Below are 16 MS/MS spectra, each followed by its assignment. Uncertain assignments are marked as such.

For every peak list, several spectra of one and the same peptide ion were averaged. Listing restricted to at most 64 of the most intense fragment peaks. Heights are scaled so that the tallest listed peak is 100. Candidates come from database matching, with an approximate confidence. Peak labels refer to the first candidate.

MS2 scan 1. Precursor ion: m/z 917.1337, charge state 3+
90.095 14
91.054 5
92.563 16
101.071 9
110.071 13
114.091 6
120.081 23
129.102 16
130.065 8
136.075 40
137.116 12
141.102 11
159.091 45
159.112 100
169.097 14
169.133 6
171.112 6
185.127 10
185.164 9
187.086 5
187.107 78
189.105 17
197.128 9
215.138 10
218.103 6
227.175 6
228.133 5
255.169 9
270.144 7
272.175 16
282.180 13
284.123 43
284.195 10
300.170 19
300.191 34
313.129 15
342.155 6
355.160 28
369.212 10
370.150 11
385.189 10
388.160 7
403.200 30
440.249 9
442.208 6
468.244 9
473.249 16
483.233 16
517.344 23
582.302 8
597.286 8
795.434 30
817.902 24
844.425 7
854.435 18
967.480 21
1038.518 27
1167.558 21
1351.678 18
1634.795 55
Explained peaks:
ion	m/z
y4	517.344
y6 +YD	795.434
y8 +GD	967.480
y9 +A	1038.518
y10 +E	1167.558
y12 +AL	1351.678
y15 +PAD	1634.795
y15²⁺	817.902
b2 +SV	187.107
b3 +L	300.191
b4 +C	403.200
y1-H2O	129.102
b2-H2O	169.097
b3-H2O	282.180
b4-H2O	385.189
a2	159.112
internal-VP-CO	169.133
internal-IG	171.112
internal-AL	185.127
internal-VP	197.128
internal-IT	215.138
internal-IGG	228.133
internal-WL-CO	272.175
internal-PAD	284.123
internal-WL	300.170
internal-PADA	355.160
internal-GGSW	388.160
internal-PADAL	468.244
internal-PADALE	597.286
imm. Y	136.075
imm. W	159.091
Peptide: SVLCIGGSWLVPADALEAGDYDRITK, probability 0.90
Calculated monoisotopic mass: 2748.3793 Da | Intensity explained: 72% | Source protein: KHG/KDPG aldolase (eda, P0A955) | Location: 177-202 | Order taken from the database: S1-V2, I5-V11, P12-D14, A15-L16, G19-D20, Y21-D22, R23-K26

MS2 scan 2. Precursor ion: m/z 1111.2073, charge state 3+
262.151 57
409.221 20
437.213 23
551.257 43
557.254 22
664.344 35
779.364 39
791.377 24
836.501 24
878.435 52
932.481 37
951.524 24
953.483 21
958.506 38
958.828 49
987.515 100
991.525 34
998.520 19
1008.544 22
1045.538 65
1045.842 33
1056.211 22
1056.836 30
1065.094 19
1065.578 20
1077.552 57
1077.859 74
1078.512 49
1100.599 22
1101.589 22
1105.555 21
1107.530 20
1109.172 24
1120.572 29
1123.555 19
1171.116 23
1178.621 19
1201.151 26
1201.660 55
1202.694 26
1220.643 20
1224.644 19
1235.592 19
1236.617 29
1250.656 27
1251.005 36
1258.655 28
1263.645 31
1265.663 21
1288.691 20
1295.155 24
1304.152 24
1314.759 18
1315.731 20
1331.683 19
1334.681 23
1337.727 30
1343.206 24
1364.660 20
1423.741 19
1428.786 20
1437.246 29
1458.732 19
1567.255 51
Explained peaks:
ion	m/z
y9	1107.530
y10 +K	1235.592
y11 +E	1364.660
y22²⁺	1304.152
y28²⁺	1567.255
y22-H2O²⁺	1295.155
prec-NH3³⁺	1105.555
Peptide: TPPGAGDEIQLTDAIDM(+15.99)LIEKETVEAYHMK, probability 0.60

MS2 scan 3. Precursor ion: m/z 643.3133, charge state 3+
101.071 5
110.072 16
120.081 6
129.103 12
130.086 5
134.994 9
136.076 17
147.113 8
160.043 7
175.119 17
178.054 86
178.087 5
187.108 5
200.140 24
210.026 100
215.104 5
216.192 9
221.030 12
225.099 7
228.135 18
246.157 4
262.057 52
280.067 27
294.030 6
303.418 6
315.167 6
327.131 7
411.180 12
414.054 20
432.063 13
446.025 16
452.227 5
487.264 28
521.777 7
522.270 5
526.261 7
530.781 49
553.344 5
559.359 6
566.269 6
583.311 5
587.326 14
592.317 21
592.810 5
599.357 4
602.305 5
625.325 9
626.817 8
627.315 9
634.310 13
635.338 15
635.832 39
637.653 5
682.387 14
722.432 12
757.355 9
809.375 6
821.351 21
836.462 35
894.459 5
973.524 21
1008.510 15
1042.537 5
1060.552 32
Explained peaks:
ion	m/z
y1 +K	147.113
y7	821.351
y7²⁺	411.180
b5	553.344
b6 +E	682.387
b8 +PD	894.459
b9 +N	1008.510
y1-H2O	129.103
y1-NH3	130.086
y7-CH4SO	757.355
Peptide: SRPIVEPDNVPMDM(+15.99)SPK, probability 0.50; alternatively SRPIVEPDNVPM(+15.99)DMSPK, probability 0.40
Same sequence; the site is what is uncertain.
Source protein: UvrABC system protein B (uvrB, P0A8F8) | Location: 614-630

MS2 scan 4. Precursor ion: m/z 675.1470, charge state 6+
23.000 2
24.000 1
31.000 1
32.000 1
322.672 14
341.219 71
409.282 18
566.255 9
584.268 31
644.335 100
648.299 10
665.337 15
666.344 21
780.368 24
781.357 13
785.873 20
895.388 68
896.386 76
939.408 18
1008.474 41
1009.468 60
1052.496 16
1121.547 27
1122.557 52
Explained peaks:
ion	m/z
y5	644.335
y5²⁺	322.672
y14²⁺	785.873
b6	584.268
b9 +PEE	939.408
b10 +I	1052.496
b6-H2O	566.255
Peptide: TPEGQAPEEIIMDQHEEIEAVEPEASAEQVDPRDEK, probability 0.60

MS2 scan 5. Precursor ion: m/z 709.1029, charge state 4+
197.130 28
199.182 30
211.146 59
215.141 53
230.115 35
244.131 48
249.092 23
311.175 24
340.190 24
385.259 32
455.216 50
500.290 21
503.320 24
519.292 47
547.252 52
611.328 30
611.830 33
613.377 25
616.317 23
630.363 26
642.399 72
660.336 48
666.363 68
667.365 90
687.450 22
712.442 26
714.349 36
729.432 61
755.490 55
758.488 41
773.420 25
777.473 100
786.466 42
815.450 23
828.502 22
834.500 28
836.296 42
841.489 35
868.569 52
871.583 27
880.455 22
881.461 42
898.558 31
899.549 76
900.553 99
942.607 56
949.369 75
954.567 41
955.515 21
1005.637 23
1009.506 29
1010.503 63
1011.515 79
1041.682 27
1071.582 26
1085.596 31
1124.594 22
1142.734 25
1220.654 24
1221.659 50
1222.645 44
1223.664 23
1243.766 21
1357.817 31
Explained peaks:
ion	m/z
y3 +IPR	385.259
y4 +D	500.290
y5 +L	613.377
y6 +V	712.442
y7 +E	841.489
y8 +L	954.567
b2 +TM(+15.99)	249.092
b10-CH4SO	1124.594
Peptide: TM(+15.99)LFNIHSLDWDDKM(+15.99)LEVLDIPR, probability 0.85
Calculated monoisotopic mass: 2832.3826 Da | Intensity explained: 9% | Order taken from the database: T1-M2, L3-M15, I21-R23

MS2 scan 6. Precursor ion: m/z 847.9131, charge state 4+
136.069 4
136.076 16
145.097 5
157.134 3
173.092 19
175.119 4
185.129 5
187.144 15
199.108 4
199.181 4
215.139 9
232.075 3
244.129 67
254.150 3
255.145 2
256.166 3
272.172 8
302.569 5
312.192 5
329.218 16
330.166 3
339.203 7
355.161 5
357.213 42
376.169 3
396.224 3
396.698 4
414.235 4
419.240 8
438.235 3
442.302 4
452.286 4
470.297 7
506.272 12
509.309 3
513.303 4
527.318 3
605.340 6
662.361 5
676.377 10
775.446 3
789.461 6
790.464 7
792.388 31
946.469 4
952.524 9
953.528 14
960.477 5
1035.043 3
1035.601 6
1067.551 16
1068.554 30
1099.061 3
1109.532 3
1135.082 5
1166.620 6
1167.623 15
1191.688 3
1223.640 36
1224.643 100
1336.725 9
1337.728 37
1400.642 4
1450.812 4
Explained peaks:
ion	m/z
y3 +YQK	438.235
y6 +PEQ	792.388
y6²⁺	396.698
y8 +PA	960.477
y12	1400.642
b2 +TL	215.139
b3 +D	330.166
b8	946.469
b9 +Y	1109.532
a2	187.144
imm. Y	136.076
Peptide: TLDQPFMLYLAYNAPHLPNDNPAPEQYQK, probability 0.90
Calculated monoisotopic mass: 3387.6234 Da | Intensity explained: 14% | Order taken from the database: T1-L2, Q4-L8, L10-L17, P18-N21, P22-A23, P24-Q26, Y27-K29

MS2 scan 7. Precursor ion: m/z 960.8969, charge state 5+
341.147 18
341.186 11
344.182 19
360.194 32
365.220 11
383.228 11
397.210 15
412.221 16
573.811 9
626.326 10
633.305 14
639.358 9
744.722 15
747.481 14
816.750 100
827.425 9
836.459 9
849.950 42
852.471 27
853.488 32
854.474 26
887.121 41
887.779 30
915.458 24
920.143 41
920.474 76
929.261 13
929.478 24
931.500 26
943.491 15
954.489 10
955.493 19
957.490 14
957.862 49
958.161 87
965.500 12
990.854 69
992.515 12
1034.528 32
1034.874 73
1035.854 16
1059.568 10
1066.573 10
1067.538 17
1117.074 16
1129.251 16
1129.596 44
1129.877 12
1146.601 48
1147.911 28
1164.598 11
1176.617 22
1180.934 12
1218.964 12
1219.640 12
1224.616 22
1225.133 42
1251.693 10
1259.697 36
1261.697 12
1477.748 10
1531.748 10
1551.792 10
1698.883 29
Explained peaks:
ion	m/z
y5	633.305
y8 +LGK	931.500
y9 +Q	1059.568
y10 +S	1146.601
y10²⁺	573.811
y11 +I	1259.697
y16	1698.883
y16²⁺	849.950
y17²⁺ +M	915.458
y22²⁺	1176.617
b15²⁺	954.489
b18²⁺ +PID	1117.074
b20²⁺ +TD	1225.133
b23³⁺ +PNV	920.474
b24³⁺ +L	958.161
b26²⁺ +VM	1551.792
b26³⁺	1034.874
b29³⁺ +PAD	1129.251
b32³⁺ +GVI	1218.964
y10-NH3	1129.596
b25-NH3²⁺	1477.748
prec-NH3⁵⁺	957.490
internal-PADG	341.147
Peptide: TFN(+0.98)EFFVRPLRDEVRPIDTDPNVLVMPADGVISQLGKIEEDK, probability 0.90
Calculated monoisotopic mass: 4799.4480 Da | Intensity explained: 43% | Source protein: Phosphatidylserine decarboxylase proenzyme (psd, P0A8K1) | Location: 62-103 | Order taken from the database: T1-R15, P16-D18, T19-D20, P21-V23, P27-D29, G30-V31, L35-K37, I38-K42

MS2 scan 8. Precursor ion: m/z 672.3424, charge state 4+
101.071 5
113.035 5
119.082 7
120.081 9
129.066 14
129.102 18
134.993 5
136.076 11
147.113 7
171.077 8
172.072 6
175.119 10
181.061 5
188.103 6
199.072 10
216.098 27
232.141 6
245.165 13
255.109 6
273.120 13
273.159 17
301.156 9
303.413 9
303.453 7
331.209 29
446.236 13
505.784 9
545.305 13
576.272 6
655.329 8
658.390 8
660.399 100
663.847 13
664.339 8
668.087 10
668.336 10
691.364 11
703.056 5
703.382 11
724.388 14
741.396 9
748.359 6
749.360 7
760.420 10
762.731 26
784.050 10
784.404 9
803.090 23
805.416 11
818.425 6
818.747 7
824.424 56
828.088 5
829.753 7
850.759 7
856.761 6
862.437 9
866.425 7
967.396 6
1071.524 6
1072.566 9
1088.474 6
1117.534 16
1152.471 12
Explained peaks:
ion	m/z
y1 +R	175.119
y3 +GV	331.209
y4 +D	446.236
y5 +V	545.305
y5²⁺	273.159
y6 +L	658.390
y12²⁺	660.399
y18³⁺	691.364
y19³⁺ +V	724.388
y20³⁺ +D	762.731
y21³⁺ +Q	805.416
y22³⁺ +G	824.424
y23³⁺ +N	862.437
b2 +TN	216.098
b3 +G	273.120
b19²⁺	1071.524
b2-NH3	199.072
b3-H2O	255.109
a2	188.103
prec-NH3⁴⁺	668.087
internal-NG	172.072
imm. Q	101.071
imm. Y	136.076
prec-NH3⁴⁺ isotope	668.336
Peptide: TNGQDVNM(+15.99)RGYDHRGVLVLVDGVR, probability 0.99
Calculated monoisotopic mass: 2685.3405 Da | Intensity explained: 55% | Order taken from the database: N7-D12, H13-V18, G22-V23

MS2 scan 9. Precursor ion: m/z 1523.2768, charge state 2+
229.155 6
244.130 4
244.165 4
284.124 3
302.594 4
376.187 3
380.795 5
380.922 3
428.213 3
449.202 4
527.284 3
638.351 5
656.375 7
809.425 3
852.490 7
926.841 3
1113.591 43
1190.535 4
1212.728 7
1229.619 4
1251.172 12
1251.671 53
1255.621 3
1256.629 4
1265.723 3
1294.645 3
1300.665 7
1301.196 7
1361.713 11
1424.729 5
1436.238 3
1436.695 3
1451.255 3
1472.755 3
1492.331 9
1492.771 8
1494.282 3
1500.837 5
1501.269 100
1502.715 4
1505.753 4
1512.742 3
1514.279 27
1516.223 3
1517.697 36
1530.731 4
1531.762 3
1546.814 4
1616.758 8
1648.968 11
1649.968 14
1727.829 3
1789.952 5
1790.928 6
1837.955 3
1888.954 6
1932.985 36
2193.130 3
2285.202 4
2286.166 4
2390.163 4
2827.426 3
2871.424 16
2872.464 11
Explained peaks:
ion	m/z
y6	656.375
y11	1113.591
y17	1789.952
y23²⁺	1251.671
y27²⁺	1472.755
b11	1256.629
b17	1932.985
b22	2390.163
b27	2871.424
b27²⁺	1436.238
y6-H2O	638.351
y24-NH3²⁺	1300.665
prec-H2O²⁺	1514.279
y17 isotope	1790.928
b27 isotope	2872.464
Peptide: TPVMDALWAN(+0.98)RPHTLIDASGLEVGLPDR, probability 0.60

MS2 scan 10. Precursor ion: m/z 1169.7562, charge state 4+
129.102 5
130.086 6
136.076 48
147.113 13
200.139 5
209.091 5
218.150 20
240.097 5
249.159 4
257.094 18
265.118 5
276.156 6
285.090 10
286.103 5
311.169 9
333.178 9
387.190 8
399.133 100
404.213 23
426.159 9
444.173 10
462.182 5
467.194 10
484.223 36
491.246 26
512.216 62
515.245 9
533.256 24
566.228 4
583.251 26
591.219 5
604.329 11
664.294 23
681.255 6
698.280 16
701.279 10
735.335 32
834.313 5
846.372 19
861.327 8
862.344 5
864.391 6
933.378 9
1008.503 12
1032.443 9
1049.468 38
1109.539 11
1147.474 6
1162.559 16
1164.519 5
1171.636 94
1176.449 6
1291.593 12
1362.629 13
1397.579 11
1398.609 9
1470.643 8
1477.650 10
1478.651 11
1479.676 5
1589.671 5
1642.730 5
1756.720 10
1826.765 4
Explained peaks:
ion	m/z
y1 +K	147.113
y2 +A	218.150
y3 +D	333.178
y4 +A	404.213
y5 +S	491.246
y6 +L	604.329
y9 +FEQ	1008.503
y10 +T	1109.539
y23²⁺	1397.579
y27²⁺	1642.730
b5	462.182
b6 +E	591.219
b9 +GAD	834.313
b10 +V	933.378
b11 +V	1032.443
b12 +D	1147.474
y1-H2O	129.102
y1-NH3	130.086
y2-H2O	200.139
y4-NH3	387.190
y15-NH3²⁺	864.391
b3-H2O	286.103
b5-H2O	444.173
b8-H2O	701.279
b16-NH3	1589.671
imm. Y	136.076
Peptide: STDSAEGADVVDMNLTYLYN(+0.98)DGEFWHFMNNETFEQLSADAK, probability 0.30; alternatively STDSAEGADVVDMNLTYLYNDGEFWHFMNN(+0.98)ETFEQLSADAK, probability 0.25; alternatively STDSAEGADVVDMNLTYLYNDGEFWHFMN(+0.98)NETFEQLSADAK, probability 0.25; alternatively STDSAEGADVVDMN(+0.98)LTYLYNDGEFWHFMNNETFEQLSADAK, probability 0.05
Same sequence; the site is what is uncertain.
Source protein: Elongation factor P (efp, P0A6N4) | Location: 58-98

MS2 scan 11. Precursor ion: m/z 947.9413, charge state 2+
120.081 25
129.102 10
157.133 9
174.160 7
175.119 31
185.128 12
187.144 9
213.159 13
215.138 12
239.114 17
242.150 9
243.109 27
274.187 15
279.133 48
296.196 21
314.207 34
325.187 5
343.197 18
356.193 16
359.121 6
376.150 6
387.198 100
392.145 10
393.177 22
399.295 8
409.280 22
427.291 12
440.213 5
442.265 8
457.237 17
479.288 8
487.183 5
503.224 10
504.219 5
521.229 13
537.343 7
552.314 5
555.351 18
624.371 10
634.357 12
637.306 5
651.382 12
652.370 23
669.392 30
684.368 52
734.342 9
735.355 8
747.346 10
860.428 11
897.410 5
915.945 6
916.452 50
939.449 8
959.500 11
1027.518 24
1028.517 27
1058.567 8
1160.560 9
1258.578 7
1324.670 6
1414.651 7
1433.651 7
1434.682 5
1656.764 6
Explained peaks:
ion	m/z
y1 +R	175.119
y6	734.342
y7 +Y	897.410
y10 +FDV	1258.578
y12 +GV	1414.651
y14 +NQ	1656.764
b2 +TH	239.114
b6	637.306
prec-CH4SO²⁺	915.945
imm. F	120.081
y6 isotope	735.355
Peptide: THNQGVFDVYSPDM(+15.99)LR, probability 0.90
Calculated monoisotopic mass: 1893.8679 Da | Intensity explained: 13% | Source protein: PFL-like enzyme TdcE (tdcE, P42632) | Location: 148-163 | Order taken from the database: T1-H2, N3-Q4, G5-V6, F7-V9, S11-L15

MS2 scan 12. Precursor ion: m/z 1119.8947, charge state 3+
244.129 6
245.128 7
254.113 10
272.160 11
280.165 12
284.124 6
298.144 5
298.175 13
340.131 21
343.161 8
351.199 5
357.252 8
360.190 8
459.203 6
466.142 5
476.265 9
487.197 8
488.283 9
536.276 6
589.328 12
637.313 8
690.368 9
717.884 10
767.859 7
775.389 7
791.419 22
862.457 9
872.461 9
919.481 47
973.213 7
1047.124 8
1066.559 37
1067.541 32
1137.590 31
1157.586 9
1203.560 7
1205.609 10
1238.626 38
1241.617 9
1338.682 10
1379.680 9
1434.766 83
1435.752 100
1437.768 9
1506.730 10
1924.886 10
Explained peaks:
ion	m/z
y4	488.283
y5 +T	589.328
y6 +T	690.368
y8 +AT	862.457
y9 +G	919.481
y10 +F	1066.559
y11 +A	1137.590
y12 +T	1238.626
y14 +PV	1434.766
y14²⁺	717.884
b3 +TLG	272.160
b8	791.419
b9-H2O	872.461
internal-KN(+0.98)	244.129
internal-PVT-H2O	280.165
internal-PVT	298.175
internal-GLDG	343.161
y14 isotope	1435.752
Peptide: TLGLDGFSVKN(+0.98)N(+0.98)DTVTTSAPVTAFGATTTNNIK, probability 0.90
Calculated monoisotopic mass: 3356.6624 Da | Intensity explained: 65% | Source protein: Flagellin (fliC, P04949) | Location: 167-199 | Order taken from the database: T1-G3, L4-S8, V9-A19, P20-V21, A26-T27, N30-K33

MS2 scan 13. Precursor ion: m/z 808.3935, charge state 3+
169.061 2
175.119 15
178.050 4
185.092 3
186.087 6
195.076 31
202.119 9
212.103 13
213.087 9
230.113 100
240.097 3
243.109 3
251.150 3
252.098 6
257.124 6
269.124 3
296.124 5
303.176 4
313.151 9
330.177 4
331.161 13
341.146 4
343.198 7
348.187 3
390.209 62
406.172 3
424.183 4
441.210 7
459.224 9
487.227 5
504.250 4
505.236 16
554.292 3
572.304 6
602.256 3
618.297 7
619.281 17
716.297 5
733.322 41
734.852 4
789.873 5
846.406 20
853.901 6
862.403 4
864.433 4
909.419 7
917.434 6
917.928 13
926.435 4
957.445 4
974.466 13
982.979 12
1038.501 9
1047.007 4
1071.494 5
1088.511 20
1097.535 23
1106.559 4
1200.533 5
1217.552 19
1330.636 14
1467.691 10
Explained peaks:
ion	m/z
y1 +R	175.119
y2 +Q	303.176
y3 +S	390.209
y4 +N(+0.98)	505.236
y5 +N	619.281
y6 +N	733.322
y7 +I	846.406
y8 +Q	974.466
y9 +N	1088.511
y10 +E	1217.552
y11 +L	1330.636
y12 +H	1467.691
y14²⁺ +QQ	862.403
y15²⁺ +Q	926.435
y16²⁺ +L	982.979
y17²⁺ +Q	1047.007
y18²⁺ +T	1097.535
b2 +TQ	230.113
b3 +T	331.161
b4 +Q	459.224
b5 +L	572.304
y4-H2O	487.227
y5-NH3	602.256
y6-NH3	716.297
y8-NH3	957.445
y10-NH3	1200.533
y13-NH3²⁺	789.873
y14-NH3²⁺	853.901
y15-H2O²⁺	917.434
y15-NH3²⁺	917.928
y17-NH3²⁺	1038.501
b2-H2O	212.103
b2-NH3	213.087
b3-H2O	313.151
b4-H2O	441.210
b5-H2O	554.292
a2	202.119
internal-NQ	243.109
internal-HL	251.150
internal-QQ	257.124
internal-TQL	343.198
Peptide: TQTQLQQQHLENQINNN(+0.98)SQR, probability 0.75; alternatively TQTQLQQQHLENQINN(+0.98)NSQR, probability 0.20
Same sequence; the site is what is uncertain.
Source protein: Uncharacterized protein YhhA (yhhA, P0ADX7) | Location: 60-79

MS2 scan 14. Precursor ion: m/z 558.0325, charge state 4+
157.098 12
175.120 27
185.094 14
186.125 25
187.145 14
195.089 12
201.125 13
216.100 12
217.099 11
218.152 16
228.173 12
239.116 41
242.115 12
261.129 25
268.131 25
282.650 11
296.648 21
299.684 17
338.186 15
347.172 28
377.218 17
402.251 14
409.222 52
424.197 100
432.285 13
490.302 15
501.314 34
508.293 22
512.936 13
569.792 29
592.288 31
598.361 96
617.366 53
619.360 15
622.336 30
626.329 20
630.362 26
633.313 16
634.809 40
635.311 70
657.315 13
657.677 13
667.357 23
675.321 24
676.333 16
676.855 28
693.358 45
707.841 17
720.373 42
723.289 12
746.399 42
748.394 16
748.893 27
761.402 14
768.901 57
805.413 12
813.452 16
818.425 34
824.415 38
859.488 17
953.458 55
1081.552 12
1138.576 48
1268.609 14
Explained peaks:
ion	m/z
y1 +R	175.120
y2 +Y	338.186
y3 +A	409.222
y4 +V	508.293
y5 +N	622.336
y7 +MA	824.415
y8 +E	953.458
y9 +K	1081.552
y10 +G	1138.576
y10²⁺	569.792
y11²⁺ +I	626.329
y12²⁺ +T	676.855
y13²⁺ +S	720.373
b2 +TH	239.116
b4 +GQ	424.197
b5²⁺ +P	261.129
b6 +A	592.288
b6²⁺	296.648
b7²⁺ +T	347.172
b7-H2O	675.321
internal-PS-CO	157.098
internal-PS	185.094
internal-GK	186.125
internal-HG	195.089
b7-H2O isotope	676.333
Peptide: THGQPATPSTIGKEMANVAYR, probability 0.99
Calculated monoisotopic mass: 2228.1008 Da | Intensity explained: 45% | Source protein: Adenylosuccinate lyase (purB, P0AB89) | Location: 170-190 | Order taken from the database: T1-H2, G3-Q4, M15-A16

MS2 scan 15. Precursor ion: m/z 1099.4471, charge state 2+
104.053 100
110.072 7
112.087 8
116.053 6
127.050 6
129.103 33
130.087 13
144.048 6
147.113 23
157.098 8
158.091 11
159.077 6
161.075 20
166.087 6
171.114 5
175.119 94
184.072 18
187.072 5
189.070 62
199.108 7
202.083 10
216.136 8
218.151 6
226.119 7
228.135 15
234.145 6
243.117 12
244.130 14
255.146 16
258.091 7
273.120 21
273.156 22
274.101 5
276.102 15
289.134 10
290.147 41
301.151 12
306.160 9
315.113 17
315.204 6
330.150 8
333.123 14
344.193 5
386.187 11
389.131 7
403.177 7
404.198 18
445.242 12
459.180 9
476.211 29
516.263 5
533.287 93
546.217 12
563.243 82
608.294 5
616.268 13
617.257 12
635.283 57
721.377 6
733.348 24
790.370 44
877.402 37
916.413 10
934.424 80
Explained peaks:
ion	m/z
y1 +R	175.119
y2 +D	290.147
y4 +GE	476.211
y5 +S	563.243
y7 +VA	733.348
y8 +G	790.370
y9 +S	877.402
y10 +G	934.424
y1-NH3	158.091
y2-NH3	273.120
y4-NH3	459.180
y6-H2O	616.268
y6-NH3	617.257
y10-H2O	916.413
b3-H2O	330.150
internal-GV-CO	129.103
internal-GV	157.098
internal-AS	159.077
internal-MG-CO	161.075
internal-VA	171.114
internal-GSG-H2O	184.072
internal-GE	187.072
internal-MG	189.070
internal-GSG	202.083
internal-SGV-H2O	226.119
internal-GVA	228.135
internal-SGV	244.130
internal-MGS-H2O	258.091
internal-SGE	274.101
internal-MGS	276.102
internal-GSGV	301.151
internal-MGSG	333.123
internal-SGED	389.131
imm. M	104.053
imm. R-NH3	112.087
Peptide: TVM(+15.99)SEMGYAM(+15.99)MGSGVASGEDR, probability 0.50; alternatively TVM(+15.99)SEMGYAMM(+15.99)GSGVASGEDR, probability 0.15; alternatively TVM(+15.99)SEM(+15.99)GYAMMGSGVASGEDR, probability 0.10; alternatively TVMSEM(+15.99)GYAM(+15.99)MGSGVASGEDR, probability 0.05
Same sequence; the site is what is uncertain.
Source protein: Cell division protein FtsZ (ftsZ, P0A9A6) | Location: 215-235

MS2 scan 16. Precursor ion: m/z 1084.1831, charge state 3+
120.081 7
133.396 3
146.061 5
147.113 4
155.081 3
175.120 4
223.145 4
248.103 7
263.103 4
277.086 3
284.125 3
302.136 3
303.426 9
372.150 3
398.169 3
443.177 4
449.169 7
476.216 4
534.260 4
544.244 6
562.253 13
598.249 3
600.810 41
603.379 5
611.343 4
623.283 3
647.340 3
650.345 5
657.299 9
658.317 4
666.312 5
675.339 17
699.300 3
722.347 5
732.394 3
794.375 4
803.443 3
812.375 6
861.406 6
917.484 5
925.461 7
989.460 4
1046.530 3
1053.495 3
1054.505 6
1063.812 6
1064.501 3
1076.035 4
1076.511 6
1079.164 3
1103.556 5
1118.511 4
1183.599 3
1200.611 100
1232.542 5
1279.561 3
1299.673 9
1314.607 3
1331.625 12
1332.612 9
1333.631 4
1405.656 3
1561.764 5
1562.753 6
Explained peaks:
ion	m/z
y1 +K	147.113
y5	603.379
y6 +E	732.394
y7 +A	803.443
y8 +N	917.484
y9 +E	1046.530
y10 +G	1103.556
y11 +P	1200.611
y11²⁺	600.810
y12 +V	1299.673
y12²⁺	650.345
y14 +DF	1561.764
b3 +TAE	302.136
b4 +M(+15.99)	449.169
b5 +L	562.253
b6 +L	675.339
b8 +GE	861.406
y11-NH3	1183.599
b2-H2O	155.081
b3-H2O	284.125
b5-H2O	544.244
b6-CH4SO	611.343
a5	534.260
a6	647.340
internal-DF	263.103
internal-EM(+15.99)	277.086
internal-GENA	372.150
internal-PGEN	398.169
internal-PGENAE	598.249
imm. F	120.081
y14 isotope	1562.753
Peptide: TAEM(+15.99)LLGEQ(+0.98)EN(+0.98)VGWIDFVPGENAETLIEK, probability 0.99
Calculated monoisotopic mass: 3249.5275 Da | Intensity explained: 64% | Source protein: PTS system mannose-specific EIIAB component (manX, P69797) | Location: 20-48 | Order taken from the database: T1-E3, G7-E8, Q9-I15, D16-F17, T25-E28

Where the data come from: The material is from Escherichia coli. Fragmented by HCD.